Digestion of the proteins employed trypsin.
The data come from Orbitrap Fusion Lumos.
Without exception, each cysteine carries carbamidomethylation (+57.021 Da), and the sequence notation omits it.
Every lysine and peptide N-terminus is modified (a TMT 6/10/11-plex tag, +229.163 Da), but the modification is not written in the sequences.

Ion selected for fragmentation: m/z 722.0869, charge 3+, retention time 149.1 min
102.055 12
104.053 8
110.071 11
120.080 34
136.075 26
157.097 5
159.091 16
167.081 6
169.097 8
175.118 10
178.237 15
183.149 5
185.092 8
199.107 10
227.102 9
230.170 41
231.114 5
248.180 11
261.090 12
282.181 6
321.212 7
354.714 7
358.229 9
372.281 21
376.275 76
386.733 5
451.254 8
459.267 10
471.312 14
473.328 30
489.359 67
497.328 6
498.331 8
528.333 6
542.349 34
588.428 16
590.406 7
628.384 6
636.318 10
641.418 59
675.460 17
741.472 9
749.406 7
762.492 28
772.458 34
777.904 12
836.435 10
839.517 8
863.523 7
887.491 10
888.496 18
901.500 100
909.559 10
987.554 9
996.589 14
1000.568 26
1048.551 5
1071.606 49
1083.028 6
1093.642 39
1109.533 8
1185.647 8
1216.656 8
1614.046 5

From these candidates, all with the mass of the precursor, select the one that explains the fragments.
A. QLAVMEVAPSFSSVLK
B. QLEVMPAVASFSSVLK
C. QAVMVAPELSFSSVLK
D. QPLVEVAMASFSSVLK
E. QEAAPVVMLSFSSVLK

QLAVMEVAPSFSSVLK, choice A. The b and y ion matches total 16 for A, 9 for B, 9 for C, 9 for D and 8 for E.

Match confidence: 99%
Peak identities:
* 102.055 = E immonium
* 104.053 = M immonium
* 120.080 = F immonium
* 157.097 = int PS-CO
* 167.081 = int PS-H2O
* 169.097 = int AP
* 185.092 = int PS
* 230.170 = tag ion
* 231.114 = int VM
* 261.090 = int ME
* 358.229 = b1+
* 376.275 = y1+
* 471.312 = b2+
* 489.359 = y2+
* 542.349 = b3+
* 588.428 = y3+
* 641.418 = b4+
* 675.460 = y4+
* 762.492 = y5+
* 772.458 = b5+
* 901.500 = b6+
* 909.559 = y6+
* 996.589 = y7+
* 1000.568 = b7+
* 1071.606 = b8+
* 1093.642 = y8+